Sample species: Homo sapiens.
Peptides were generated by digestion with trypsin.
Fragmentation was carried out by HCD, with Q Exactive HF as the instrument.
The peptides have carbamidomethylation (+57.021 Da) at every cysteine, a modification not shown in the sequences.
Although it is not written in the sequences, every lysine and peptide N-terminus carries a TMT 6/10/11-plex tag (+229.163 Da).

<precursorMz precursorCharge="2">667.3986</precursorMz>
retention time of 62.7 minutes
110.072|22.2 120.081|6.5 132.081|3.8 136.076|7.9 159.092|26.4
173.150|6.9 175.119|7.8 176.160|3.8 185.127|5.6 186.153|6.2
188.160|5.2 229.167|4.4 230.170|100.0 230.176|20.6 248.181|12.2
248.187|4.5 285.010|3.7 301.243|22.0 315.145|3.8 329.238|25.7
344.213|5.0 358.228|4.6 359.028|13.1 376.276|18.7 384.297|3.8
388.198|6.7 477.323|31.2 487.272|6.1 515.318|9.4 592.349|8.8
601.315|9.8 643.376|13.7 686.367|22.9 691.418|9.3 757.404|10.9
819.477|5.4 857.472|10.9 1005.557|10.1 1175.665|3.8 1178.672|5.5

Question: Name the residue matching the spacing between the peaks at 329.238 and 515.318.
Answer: Taking the difference yields 186.080, in agreement with tryptophan (W), residue mass 186.079.

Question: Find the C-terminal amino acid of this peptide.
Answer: Lysine (K)

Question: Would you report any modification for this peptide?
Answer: The answer is no.

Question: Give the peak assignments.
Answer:
| m/z | ion |
|---|---|
| 376.276 | y1 |
| 477.323 | y2 |
| 592.349 | y3 |
| 691.418 | y4 |
| 819.477 | y5 |
| 1005.557 | y6 |
| 329.238 | b1 |
| 515.318 | b2 |
| 643.376 | b3 |
| 857.472 | b5 |
| 301.243 | a1 |
| 159.092 | Imm-W |
| 230.170 | tag ion |

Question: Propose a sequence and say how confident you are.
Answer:
1) VWQVDTK | confident, 99%